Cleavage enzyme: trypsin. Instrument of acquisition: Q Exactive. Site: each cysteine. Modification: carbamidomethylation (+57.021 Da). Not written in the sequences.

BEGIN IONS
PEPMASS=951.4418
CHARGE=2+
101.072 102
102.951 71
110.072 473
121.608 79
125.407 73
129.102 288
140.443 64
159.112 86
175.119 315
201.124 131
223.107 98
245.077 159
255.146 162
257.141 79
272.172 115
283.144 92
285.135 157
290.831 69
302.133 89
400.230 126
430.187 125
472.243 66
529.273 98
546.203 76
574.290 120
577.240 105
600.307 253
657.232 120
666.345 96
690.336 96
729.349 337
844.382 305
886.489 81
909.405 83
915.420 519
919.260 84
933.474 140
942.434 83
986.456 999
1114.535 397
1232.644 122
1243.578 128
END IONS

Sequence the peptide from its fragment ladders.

A precursor at m/z 951.4418 with charge 2+ means a neutral mass of 1900.869 Da.

y series, reading in from the C-terminus, initial value water plus a proton (19.018):
y1 175.119: +156.101 = R
y2 272.172: +97.053 = P
y3 400.230: +128.058 = Q
y4 529.273: +129.043 = E
y5 600.307: +71.034 = A
y6 729.349: +129.042 = E
y7 844.382: +115.033 = D
y8 915.420: +71.038 = A
y9 986.456: +71.036 = A
y10 1114.535: +128.079 = K
y11 1243.578: +129.043 = E
Difference between MH+ and the last y ion: 658.30 = a gap, not read here

So far the sequence reads <658.30>EKAADEAEQPR, with masses in place of the unread parts.

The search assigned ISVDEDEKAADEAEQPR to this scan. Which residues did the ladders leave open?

ISVDED weighs 658.281, for the gap of 658.30.
Whole peptide: calculated 1900.865 Da, measured 1900.869.

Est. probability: 99%
Labelled peaks: 986.456: y9; 915.420: y8; 1114.535: y10; 729.349: y6; 175.119: y1; 844.382: y7; 600.307: y5; 255.146: y2-NH3; 245.077: int(DE); 201.124: b2; 1243.578: y11; 400.230: y3; 272.172: y2; 101.072: immonium Q; 529.273: y4; 302.133: int(SVD); 942.434: precursor-H2O²⁺